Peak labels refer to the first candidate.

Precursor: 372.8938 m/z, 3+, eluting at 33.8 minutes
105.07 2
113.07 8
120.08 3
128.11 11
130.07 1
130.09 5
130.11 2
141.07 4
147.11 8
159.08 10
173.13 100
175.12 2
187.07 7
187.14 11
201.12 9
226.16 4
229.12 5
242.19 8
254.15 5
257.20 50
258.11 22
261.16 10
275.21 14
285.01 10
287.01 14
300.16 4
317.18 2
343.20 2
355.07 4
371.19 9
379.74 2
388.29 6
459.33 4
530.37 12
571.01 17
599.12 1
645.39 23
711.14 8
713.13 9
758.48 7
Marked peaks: y1 (147.11); y2 (275.21); y3 (388.29); y4 (459.33); y5 (530.37); y6 (645.39); y7 (758.48); y7++ (379.74); b2 (201.12); y1-NH3 (130.09); y2-H2O (257.20); a2 (173.13); internal GT-H2O (141.07); internal GT (159.08); internal DA (187.07); internal ID (229.12); internal LK (242.19); internal DAA (258.11); internal IDA (300.16); internal IDAA (371.19)
First choice: SIGTIDAALKK
Estimated probability: 99%
Modified residues: none; Precursor mass error: +4.1 ppm; Explained intensity: 71%; Cleavages seen: 8 of 10; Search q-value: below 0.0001; Protein match: Flagellin (flaB, A0A0B7GSK7); Order not shown by the fragments: S1-I2, G3-T4

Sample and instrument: Conditions of this sample: material: cell pellet. Enzymatic digestion was performed using trypsin. MS instrument: Q Exactive.